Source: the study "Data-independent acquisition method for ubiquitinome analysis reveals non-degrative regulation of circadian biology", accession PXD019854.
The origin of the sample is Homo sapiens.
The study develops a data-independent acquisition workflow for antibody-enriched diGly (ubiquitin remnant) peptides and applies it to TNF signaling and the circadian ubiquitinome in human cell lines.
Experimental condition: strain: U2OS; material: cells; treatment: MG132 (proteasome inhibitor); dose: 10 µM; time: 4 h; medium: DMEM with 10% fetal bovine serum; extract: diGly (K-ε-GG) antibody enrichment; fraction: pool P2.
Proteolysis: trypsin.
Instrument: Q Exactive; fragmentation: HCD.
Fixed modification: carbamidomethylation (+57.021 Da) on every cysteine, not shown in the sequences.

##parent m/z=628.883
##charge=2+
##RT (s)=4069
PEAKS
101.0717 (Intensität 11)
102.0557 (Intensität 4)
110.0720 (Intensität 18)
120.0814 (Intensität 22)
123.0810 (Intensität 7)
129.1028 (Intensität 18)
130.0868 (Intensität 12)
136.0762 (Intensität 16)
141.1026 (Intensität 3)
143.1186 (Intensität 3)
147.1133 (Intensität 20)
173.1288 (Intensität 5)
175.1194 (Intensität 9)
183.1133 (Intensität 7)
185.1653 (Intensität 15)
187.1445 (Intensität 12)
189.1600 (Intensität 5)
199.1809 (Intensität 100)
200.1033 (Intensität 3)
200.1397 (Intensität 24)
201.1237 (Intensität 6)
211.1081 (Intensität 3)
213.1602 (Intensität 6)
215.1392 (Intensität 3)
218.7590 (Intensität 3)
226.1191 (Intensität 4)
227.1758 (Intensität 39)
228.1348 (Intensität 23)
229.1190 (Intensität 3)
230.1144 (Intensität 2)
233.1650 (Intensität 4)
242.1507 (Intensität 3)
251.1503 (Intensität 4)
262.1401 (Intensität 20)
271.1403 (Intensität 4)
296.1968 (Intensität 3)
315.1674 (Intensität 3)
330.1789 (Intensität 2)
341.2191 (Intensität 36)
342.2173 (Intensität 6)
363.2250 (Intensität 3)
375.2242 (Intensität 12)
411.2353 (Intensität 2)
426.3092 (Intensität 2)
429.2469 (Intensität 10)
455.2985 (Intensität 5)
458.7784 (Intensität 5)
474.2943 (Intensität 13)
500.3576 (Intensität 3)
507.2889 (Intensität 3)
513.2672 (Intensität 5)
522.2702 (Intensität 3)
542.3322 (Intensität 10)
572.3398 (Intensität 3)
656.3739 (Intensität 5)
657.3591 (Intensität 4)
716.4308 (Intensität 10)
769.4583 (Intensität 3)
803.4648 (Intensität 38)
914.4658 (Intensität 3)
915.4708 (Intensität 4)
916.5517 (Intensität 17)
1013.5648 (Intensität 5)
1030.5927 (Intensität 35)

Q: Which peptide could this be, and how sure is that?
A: LLNLSK[GG]VIDK, probability 99%

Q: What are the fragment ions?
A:
129.1028  y1-H2O+
130.0868  y1-NH3+
147.1133  y1+
173.1288  internal LS-CO
183.1133  internal LS-H2O
185.1653  internal VI-CO
199.1809  a2+
200.1397  internal LN-CO
201.1237  internal LS
213.1602  internal VI
227.1758  b2+
228.1348  internal LN
229.1190  internal ID
262.1401  y2+
315.1674  internal NLS
330.1789  internal SK[GG]
341.2191  b3+
342.2173  internal K[GG]V
375.2242  y3+
411.2353  internal SK[GG]V-H2O
429.2469  internal SK[GG]V
455.2985  internal K[GG]VI
458.7784  y7++
474.2943  y4+
507.2889  y8-NH3++
542.3322  internal LSK[GG]V
572.3398  y9++
716.4308  y5+
803.4648  y6+
916.5517  y7+
1013.5648  y8-NH3+
1030.5927  y8+

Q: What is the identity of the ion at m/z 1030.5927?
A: m/z 1030.5927 = y8+; the last 8 residues (NLSKVIDK), charge 1+.

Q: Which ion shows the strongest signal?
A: The ion a2+ accounts for m/z 199.1809: the first 2 residues (LL), charge 1+, minus CO.

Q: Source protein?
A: Activating signal cointegrator 1 complex subunit 3 (ASCC3, Q8N3C0), residues 1109 to 1118.